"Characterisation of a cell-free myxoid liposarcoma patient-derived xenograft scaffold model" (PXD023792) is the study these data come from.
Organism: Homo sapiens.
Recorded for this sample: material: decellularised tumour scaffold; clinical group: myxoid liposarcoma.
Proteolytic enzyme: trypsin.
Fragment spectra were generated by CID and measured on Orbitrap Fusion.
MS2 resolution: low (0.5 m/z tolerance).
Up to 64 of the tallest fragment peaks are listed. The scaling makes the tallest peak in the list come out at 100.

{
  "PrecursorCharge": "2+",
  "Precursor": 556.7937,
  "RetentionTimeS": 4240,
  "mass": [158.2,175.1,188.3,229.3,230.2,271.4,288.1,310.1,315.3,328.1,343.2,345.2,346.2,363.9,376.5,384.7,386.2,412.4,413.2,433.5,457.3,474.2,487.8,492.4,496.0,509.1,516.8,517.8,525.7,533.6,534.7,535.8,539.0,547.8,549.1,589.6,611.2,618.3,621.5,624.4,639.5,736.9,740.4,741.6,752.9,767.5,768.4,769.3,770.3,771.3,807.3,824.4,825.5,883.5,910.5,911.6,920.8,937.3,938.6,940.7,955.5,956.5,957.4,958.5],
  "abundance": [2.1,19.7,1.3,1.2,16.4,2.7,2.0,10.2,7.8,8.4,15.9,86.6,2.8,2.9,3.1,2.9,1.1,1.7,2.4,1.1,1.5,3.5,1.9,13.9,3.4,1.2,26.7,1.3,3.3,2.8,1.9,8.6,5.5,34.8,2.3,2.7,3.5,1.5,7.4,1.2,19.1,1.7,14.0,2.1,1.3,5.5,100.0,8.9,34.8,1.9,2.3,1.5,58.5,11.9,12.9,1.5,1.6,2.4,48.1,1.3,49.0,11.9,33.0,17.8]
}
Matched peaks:
175.1  y1
345.2  y3
770.3  y6
343.2  b1
492.4  b2
639.5  b3
768.4  b4
825.5  b5
938.6  b6
158.2  y1-NH3
271.4  y2-NH3
328.1  y3-NH3
807.3  b5-H2O
315.3  a1
611.2  a3
740.4  a4
910.5  a6
547.8  precursor-H2O++
769.3  b4 M+1
771.3  y6 M+1
Assignment: [+229.1629]-LC[+45.9877]FEGLR
Estimated confidence: confident
Modifications: a TMT 6/10/11-plex tag on the N-terminus and methylthio (MMTS) blocking on C2; Monoisotopic mass: 1111.5721 Da; Explained intensity: 65%; Backbone bonds with an ion: 6 of 6; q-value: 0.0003; Protein's organism: Homo sapiens; Precursor neutral mass: 1111.573 Da; Residues the ladder does not order: none